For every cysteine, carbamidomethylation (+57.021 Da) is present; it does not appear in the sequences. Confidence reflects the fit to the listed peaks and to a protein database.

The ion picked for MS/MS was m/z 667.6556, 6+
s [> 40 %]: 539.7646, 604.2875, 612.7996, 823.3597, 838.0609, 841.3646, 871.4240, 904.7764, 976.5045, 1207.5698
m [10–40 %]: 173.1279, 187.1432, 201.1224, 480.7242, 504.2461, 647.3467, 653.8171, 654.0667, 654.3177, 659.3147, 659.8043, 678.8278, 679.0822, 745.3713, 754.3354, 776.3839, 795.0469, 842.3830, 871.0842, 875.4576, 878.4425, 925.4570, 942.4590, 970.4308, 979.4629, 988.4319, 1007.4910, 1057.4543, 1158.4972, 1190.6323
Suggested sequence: ADIHTTDSFSTLTVENCNRNDAGKYTLTVENNSGKK (90%)
Mods: only the fixed ones | Elemental formula: C166H266N50O63S | Matched intensity: 53% | Backbone bonds with an ion: 13 of 35 | Neutral mass: 3999.890 Da | Order not shown by the fragments: A1-D7, S10-T11, N16-Y25, T26-L27, N31-K36
What each peak is:
int TV-CO	173.13
int TV	201.12
y6	647.35
b14(2+)	745.37
b7	754.34
y7	776.38
y21(3+)	795.05
b8-H2O	823.36
y22(3+)	838.06
b8	841.36
y23(3+)	871.08
y23(3+) 13C	871.42
y8	875.46
y24(3+)	904.78
y25(3+)	942.46
b9-H2O	970.43
y9	976.50
b9	988.43
b10-H2O	1057.45
b11-H2O	1158.50
y11	1190.63

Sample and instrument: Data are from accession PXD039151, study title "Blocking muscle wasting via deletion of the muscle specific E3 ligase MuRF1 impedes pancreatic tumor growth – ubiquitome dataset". Species of origin: Mus musculus. Sample conditions: material: tibialis anterior muscle (pooled); extract: diGly (K-ε-GG) ubiquitin remnant peptide enrichment. The digestion used trypsin. Instrument: Orbitrap Fusion Lumos, HCD.